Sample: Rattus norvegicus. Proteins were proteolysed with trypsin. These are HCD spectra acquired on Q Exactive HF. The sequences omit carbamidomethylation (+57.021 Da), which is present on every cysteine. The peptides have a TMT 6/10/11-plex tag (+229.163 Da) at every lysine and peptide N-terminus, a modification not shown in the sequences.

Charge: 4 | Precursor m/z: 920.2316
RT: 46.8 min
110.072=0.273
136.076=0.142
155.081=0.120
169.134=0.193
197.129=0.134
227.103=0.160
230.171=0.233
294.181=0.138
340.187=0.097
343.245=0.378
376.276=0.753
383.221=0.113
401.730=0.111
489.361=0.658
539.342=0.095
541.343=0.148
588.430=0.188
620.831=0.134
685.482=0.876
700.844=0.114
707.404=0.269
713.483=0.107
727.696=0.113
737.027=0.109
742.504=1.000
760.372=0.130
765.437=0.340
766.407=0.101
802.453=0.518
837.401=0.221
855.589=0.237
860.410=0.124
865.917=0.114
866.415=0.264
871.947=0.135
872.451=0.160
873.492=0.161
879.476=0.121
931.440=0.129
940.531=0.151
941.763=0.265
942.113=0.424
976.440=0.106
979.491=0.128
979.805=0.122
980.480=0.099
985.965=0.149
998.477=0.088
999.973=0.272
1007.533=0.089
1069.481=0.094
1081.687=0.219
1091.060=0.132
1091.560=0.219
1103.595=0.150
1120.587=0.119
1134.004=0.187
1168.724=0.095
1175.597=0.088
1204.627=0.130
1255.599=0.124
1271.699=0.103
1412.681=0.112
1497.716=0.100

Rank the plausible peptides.
#1 GPIVTNEYHCLGCMHPISVDSPELGPVLK: 99%

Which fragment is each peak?
y(1) (376.276) | y(2) (489.361) | y(3) (588.430) | y(4) (685.482) | y(4)++ (343.245) | y(5) (742.504) | y(6) (855.589) | y(8) (1081.687) | y(8)++ (541.343) | y(9) (1168.724) | b(7) (940.531) | b(8) (1103.595) | b(9)++ (620.831) | b(10)++ (700.844) | b(13)++ (865.917) | b(14)++ (931.440) | b(15)++ (999.973) | b(17)+++ (737.027) | b(20)++ (1255.599) | b(20)+++ (837.401) | b(21)+++ (866.415) | b(25)+++ (998.477) | GP internal (155.081) | PV-CO internal (169.134) | PV internal (197.129) | PE internal (227.103) | PEL internal (340.187) | immonium H (110.072) | immonium Y (136.076) | cleaved tag (230.171)